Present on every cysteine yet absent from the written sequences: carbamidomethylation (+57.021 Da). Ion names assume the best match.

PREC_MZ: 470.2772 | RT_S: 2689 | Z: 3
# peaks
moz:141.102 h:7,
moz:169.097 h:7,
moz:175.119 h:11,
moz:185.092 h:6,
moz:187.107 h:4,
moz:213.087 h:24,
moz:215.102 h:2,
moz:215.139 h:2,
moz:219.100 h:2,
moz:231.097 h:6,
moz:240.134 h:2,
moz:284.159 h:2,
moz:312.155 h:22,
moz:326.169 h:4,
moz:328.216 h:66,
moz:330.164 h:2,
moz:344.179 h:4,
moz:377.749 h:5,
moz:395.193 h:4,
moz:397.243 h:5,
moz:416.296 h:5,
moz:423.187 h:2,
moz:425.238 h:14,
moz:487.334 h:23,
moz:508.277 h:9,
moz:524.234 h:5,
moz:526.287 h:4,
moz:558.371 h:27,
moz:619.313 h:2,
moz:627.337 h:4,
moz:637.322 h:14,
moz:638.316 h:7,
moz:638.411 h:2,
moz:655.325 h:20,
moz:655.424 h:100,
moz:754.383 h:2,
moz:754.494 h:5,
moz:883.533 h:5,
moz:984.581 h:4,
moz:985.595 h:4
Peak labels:
  175.119 y1 +R
  416.296 y3 +LK
  487.334 y4 +A
  558.371 y5 +A
  655.424 y6 +P
  328.216 y6^2+
  754.494 y7 +V
  377.749 y7^2+
  883.533 y8 +E
  984.581 y9 +T
  213.087 b2 +PD
  312.155 b3 +V
  425.238 b4 +L
  526.287 b5 +T
  655.325 b6 +E
  508.277 b5-H2O
  637.322 b6-H2O
  185.092 a2
  284.159 a3
  397.243 a4
  627.337 a6
  141.102 int. PA-CO
  169.097 int. PA
  187.107 int. DV-CO
  215.102 int. DV
  215.139 int. LT
  231.097 int. TE
  240.134 int. PAA
  326.169 int. EVP
  330.164 int. TEV
  344.179 int. LTE
Likeliest peptide: PDVLTEVPAALKR - confident, 99%
Modifications: none | Calculated mass: 1407.8086 Da | Precursor mass error: +0.9 ppm | Matched intensity: 93% | Backbone bonds with an ion: 10 of 12 | From protein: General transcription factor IIE subunit 1 (GTF2E1, P29083) | Residues: 4-16 | Measured neutral mass: 1407.810 Da | Stretches of unproven order: P1-D2, L11-K12

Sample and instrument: In terms of species, the sample is from Homo sapiens. Fragmentation = HCD.